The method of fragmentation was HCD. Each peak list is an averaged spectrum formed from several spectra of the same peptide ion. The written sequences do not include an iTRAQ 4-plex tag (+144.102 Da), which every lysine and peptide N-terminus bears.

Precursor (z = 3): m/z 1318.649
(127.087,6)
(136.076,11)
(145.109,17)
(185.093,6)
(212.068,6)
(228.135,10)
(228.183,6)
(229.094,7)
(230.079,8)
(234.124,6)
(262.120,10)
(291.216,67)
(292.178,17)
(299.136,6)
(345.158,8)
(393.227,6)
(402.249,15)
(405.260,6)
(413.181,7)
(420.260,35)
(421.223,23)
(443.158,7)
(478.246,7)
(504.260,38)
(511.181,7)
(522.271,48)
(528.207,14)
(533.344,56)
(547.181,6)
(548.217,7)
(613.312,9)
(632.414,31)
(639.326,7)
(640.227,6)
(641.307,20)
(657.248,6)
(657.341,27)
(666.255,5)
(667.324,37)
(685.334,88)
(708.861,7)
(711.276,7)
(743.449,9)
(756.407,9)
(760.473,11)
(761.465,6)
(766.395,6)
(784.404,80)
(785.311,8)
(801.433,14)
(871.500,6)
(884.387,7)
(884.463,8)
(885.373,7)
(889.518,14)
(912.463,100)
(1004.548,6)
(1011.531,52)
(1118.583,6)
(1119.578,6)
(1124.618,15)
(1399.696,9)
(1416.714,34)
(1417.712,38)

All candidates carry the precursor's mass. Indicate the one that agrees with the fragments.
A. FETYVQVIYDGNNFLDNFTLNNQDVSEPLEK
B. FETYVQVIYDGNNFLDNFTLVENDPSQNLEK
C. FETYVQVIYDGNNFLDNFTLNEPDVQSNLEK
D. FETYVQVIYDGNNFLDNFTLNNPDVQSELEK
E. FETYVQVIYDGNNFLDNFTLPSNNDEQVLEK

Choice E, FETYVQVIYDGNNFLDNFTLPSNNDEQVLEK.

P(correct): 99%
Matched peaks: 912.463: b6, 685.334: b4, 784.404: b5, 291.216: y1, 533.344: y3, 1011.531: b7, 522.271: b3, 1417.712: y11 M+1, 504.260: b3-H2O, 667.324: b4-H2O, 420.260: y2, 1416.714: y11, 632.414: y4, 657.341: a4, 421.223: b2, 145.109: intact tag, 292.178: b1, 1124.618: b8, 402.249: y2-H2O, 889.518: y6, 528.207: internal-PSNND, 136.076: Imm-Y, 760.473: y5, 228.135: internal-VQ, 262.120: internal-NF, 1399.696: y11-NH3, 743.449: y5-NH3, 756.407: a5, 230.079: internal-DN, 884.463: a6, 413.181: internal-PSNN, 708.861: y11^2, 229.094: internal-NN, 657.248: internal-PSNNDE, 761.465: y5 M+1, 1004.548: y7, 1119.578: y8 M+1, 871.500: y6-H2O, 299.136: internal-PSN, 185.093: internal-PS, 234.124: internal-NF-CO, 393.227: a2, 1118.583: y8, 766.395: b5-H2O